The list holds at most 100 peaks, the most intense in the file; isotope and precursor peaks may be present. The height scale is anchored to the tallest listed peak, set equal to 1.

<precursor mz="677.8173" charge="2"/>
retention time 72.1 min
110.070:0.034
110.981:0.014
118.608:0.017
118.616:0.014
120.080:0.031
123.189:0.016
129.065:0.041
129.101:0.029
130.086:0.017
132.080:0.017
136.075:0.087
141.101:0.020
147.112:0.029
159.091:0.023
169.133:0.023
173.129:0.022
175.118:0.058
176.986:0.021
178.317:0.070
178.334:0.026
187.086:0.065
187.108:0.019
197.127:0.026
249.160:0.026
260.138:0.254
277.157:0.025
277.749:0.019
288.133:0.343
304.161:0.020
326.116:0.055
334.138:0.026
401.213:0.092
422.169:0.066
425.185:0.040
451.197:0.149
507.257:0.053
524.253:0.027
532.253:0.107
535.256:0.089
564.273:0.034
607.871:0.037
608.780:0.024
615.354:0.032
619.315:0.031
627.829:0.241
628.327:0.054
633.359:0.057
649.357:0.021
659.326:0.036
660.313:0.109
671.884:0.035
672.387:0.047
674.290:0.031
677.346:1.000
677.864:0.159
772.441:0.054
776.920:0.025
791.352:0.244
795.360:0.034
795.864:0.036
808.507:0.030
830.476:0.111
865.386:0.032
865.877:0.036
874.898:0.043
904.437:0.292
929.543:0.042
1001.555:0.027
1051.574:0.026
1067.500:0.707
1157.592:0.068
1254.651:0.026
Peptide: TWYLMQMPER
ID confidence: very strong
Chemical formula: C61H91N15O16S2; Calculated monoisotopic mass: 1353.6210 Da; Precursor error: -0.7 ppm
Annotated peaks:
* 136.075 = Imm-Y
* 159.091 = Imm-W
* 175.118 = y1
* 249.160 = YL-CO internal
* 260.138 = a2
* 277.157 = YL internal
* 288.133 = b2
* 304.161 = y2
* 401.213 = y3
* 451.197 = b3
* 532.253 = y4
* 660.313 = y5
* 791.352 = y6
* 904.437 = y7
* 1067.500 = y8

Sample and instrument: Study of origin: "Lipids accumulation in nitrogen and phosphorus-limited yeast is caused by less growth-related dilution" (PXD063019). Organisms in this study: Yarrowia lipolytica and Rhodotorula toruloides. Sample details: strain: IFO0880; material: cells; method: label-free data-dependent acquisition, Orbitrap Fusion Lumos. Proteins were subjected to digestion with trypsin. These are HCD spectra.